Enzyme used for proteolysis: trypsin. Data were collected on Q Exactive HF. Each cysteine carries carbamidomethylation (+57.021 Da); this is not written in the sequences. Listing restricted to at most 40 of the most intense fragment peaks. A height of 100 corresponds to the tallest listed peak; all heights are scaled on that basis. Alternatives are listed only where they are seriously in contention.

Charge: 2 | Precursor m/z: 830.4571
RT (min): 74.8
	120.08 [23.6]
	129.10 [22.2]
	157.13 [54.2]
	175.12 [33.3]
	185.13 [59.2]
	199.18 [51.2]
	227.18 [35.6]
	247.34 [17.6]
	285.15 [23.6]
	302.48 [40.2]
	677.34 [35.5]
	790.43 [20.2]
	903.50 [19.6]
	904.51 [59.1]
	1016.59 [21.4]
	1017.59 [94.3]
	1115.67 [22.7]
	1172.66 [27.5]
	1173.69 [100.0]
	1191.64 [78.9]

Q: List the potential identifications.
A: ESTGLGVLLITHYTR
Est. probability: 99%

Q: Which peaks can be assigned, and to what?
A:
y1 +R	175.12
y5	677.34
y6 +I	790.43
y7 +L	903.50
y8 +L	1016.59
y9 +V	1115.67
y10 +G	1172.66

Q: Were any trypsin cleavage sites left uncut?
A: The peptide contains none.

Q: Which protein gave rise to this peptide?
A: Fe-S cluster assembly ATPase SufC (sufC, A0ACD4BAN6, Microbacterium maritypicum), residues 195 to 209.